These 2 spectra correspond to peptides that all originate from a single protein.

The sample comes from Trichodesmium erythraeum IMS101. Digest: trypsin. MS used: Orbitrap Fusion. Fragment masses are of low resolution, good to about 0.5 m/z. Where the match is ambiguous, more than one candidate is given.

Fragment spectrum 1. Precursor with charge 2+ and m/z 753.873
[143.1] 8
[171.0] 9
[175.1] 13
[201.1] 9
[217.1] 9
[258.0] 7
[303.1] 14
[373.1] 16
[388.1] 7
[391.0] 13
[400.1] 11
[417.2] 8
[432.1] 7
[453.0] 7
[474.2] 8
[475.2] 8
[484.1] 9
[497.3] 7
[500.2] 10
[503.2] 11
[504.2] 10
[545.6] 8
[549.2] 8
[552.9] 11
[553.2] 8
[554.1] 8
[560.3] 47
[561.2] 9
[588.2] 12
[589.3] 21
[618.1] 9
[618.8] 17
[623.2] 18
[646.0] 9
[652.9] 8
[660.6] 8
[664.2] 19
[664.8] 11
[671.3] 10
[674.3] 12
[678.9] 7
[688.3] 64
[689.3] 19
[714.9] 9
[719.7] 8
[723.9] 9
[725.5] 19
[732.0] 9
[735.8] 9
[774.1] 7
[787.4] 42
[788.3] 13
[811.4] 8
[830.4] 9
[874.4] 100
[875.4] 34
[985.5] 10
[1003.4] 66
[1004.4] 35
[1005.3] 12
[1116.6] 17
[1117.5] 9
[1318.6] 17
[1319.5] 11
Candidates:
1. STSDLESVQGSIQR	firm
Fragment matches: 175.1 y1, 303.1 y2, 503.2 y4, 560.3 y5, 688.3 y6, 787.4 y7, 874.4 y8, 1003.4 y9, 1116.6 y10, 1318.6 y12, 391.0 b4, 504.2 b5, 671.3 y6-NH3, 985.5 y9-H2O, 171.0 b2-H2O, 258.0 b3-H2O, 373.1 b4-H2O, 561.2 y5 M+1, 689.3 y6 M+1, 788.3 y7 M+1, 875.4 y8 M+1, 1117.5 y10 M+1, 1319.5 y12 M+1

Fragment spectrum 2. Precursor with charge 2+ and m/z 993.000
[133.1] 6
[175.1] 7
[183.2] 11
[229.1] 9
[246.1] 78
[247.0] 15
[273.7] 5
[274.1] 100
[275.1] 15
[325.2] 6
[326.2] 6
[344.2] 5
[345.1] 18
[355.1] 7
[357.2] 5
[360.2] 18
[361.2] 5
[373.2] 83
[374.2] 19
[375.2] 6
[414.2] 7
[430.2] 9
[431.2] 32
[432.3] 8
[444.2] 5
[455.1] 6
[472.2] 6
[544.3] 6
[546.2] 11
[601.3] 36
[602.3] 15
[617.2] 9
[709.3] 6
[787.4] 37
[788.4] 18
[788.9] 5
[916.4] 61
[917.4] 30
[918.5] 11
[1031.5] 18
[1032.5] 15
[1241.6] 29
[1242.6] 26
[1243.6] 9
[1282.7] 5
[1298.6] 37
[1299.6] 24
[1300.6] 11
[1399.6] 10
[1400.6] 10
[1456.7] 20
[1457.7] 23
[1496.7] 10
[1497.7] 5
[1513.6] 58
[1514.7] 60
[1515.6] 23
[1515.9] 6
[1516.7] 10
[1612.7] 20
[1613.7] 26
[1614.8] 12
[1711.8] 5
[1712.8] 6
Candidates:
1. C[+57.0215]LVVGGTGPLDEWGIAGQR	firm
Fragment matches: 175.1 y1, 360.2 y3, 431.2 y4, 544.3 y5, 601.3 y6, 787.4 y7, 916.4 y8, 1031.5 y9, 1241.6 y11, 1298.6 y12, 1399.6 y13, 1456.7 y14, 1513.6 y15, 1612.7 y16, 1711.8 y17, 274.1 b2, 373.2 b3, 472.2 b4, 414.2 y4-NH3, 1496.7 y15-NH3, 355.1 b3-H2O, 455.1 b4-NH3, 133.1 a1, 246.1 a2, 345.1 a3, 444.2 a4, 361.2 y3 M+1, 374.2 b3 M+1, 432.3 y4 M+1, 602.3 y6 M+1, 788.4 y7 M+1, 917.4 y8 M+1, 1242.6 y11 M+1, 1299.6 y12 M+1, 1400.6 y13 M+1, 1457.7 y14 M+1, 1497.7 y15-NH3 M+1, 1514.7 y15 M+1, 1712.8 y17 M+1

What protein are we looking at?
Phycobilisome protein (Tery_0996, Q117F0).

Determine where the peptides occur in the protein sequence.
STSDLESVQGSIQR (20-33), CLVVGGTGPLDEWGIAGQR (96-114).

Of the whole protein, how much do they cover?
20% coverage, from 33 of 164 residues.